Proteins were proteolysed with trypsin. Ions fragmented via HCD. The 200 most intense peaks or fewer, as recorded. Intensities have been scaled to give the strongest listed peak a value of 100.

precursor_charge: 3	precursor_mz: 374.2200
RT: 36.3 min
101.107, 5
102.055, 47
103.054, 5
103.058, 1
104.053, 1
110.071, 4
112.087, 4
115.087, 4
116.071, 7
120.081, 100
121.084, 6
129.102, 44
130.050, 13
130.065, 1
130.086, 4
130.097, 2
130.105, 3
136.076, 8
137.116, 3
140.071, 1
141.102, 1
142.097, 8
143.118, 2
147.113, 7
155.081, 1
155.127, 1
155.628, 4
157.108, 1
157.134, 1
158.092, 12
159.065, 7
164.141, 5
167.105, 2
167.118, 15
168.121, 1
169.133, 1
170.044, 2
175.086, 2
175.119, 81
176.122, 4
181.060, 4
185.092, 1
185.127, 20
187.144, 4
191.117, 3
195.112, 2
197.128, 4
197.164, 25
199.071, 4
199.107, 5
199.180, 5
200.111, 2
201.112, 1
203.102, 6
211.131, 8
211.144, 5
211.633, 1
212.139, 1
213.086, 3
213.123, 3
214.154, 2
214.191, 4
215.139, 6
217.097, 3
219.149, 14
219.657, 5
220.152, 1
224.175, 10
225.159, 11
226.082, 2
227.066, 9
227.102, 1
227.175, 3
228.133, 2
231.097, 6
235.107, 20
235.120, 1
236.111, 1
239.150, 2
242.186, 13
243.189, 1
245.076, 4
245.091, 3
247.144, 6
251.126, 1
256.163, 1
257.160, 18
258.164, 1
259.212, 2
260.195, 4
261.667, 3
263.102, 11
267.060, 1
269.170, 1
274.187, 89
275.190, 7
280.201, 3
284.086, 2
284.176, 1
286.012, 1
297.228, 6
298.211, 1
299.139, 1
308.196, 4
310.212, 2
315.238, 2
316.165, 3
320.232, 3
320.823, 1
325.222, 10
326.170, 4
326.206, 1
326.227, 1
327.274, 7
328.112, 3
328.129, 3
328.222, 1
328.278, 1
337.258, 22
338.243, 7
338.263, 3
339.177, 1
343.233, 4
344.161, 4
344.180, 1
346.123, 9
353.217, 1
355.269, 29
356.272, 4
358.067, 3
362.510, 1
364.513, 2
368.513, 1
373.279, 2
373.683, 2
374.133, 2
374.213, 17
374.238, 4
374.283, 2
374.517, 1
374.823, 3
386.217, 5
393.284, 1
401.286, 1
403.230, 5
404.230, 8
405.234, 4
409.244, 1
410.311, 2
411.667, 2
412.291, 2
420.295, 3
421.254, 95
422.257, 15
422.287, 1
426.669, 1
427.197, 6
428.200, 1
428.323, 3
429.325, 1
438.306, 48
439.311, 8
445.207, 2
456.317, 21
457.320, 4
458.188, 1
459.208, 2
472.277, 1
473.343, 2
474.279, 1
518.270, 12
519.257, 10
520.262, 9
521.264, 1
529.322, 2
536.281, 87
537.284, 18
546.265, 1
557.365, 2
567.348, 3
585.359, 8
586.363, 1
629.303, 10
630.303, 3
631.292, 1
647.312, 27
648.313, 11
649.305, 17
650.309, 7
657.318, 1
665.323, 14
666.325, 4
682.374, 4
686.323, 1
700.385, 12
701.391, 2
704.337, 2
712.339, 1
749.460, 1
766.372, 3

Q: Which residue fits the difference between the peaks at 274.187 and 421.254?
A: Gap: 147.067 | Match: phenylalanine (F) | Residue mass: 147.068

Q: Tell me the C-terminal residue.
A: That is arginine (R).

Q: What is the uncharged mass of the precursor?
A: By the relation M = (m/z − 1.00728) × 3, M is 1119.638 Da.

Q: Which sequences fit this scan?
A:
#1 KLITQ[+0.9840]DFVR	90%

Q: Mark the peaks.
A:
101.107: a1
112.087: immonium R-NH3
120.081: immonium F
121.084: immonium F isotope
157.108: y1-H2O
158.092: y1-NH3
169.133: b3-H2O++
175.119: y1
176.122: y1 isotope
187.144: int IT-CO
197.128: int IT-H2O
199.180: int LI-CO
203.102: int TQ[+0.9840]-CO
211.131: y3++
211.633: y3++ isotope
213.086: int TQ[+0.9840]-H2O
214.191: a2
215.139: int IT
219.149: int FV-CO
219.657: b4-H2O++
220.152: int FV-CO isotope
224.175: b2-H2O
225.159: b2-NH3
227.175: int LI
231.097: int TQ[+0.9840]
235.107: int DF-CO
236.111: int DF-CO isotope
242.186: b2
243.189: b2 isotope
245.076: int Q[+0.9840]D
247.144: int FV
257.160: y2-NH3
258.164: y2-NH3 isotope
263.102: int DF
274.187: y2
275.190: y2 isotope
284.176: b5-H2O++
310.212: int LIT-H2O
326.170: int ITQ[+0.9840]-H2O
327.274: a3
328.112: int TQ[+0.9840]D-H2O
328.222: int LIT
337.258: b3-H2O
338.243: b3-NH3
338.263: b3-H2O isotope
344.180: int ITQ[+0.9840]
346.123: int TQ[+0.9840]D
355.269: b3
356.272: b3 isotope
374.213: parent+++
404.230: y3-NH3
405.234: y3-NH3 isotope
421.254: y3
422.257: y3 isotope
428.323: a4
429.325: a4 isotope
438.306: b4-H2O
439.311: b4-H2O isotope
456.317: b4
457.320: b4 isotope
459.208: int ITQ[+0.9840]D
518.270: y4-H2O
519.257: y4-NH3
536.281: y4
537.284: y4 isotope
557.365: a5
567.348: b5-H2O
585.359: b5
586.363: b5 isotope
647.312: y5-H2O
648.313: y5-H2O isotope
665.323: y5
666.325: y5 isotope
682.374: b6-H2O
700.385: b6
701.391: b6 isotope
766.372: y6

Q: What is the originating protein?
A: Melanoma-associated antigen B5 (MAGEB5, Q9BZ81), residues 175 to 183.

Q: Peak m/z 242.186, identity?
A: m/z 242.186 represents b2, namely the first 2 residues (KL), charge 1+.

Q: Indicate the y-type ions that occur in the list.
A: y1, y2, y3, y4, y5 and y6.

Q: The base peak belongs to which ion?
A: Peak m/z 120.081 -> immonium F: the immonium ion of phenylalanine.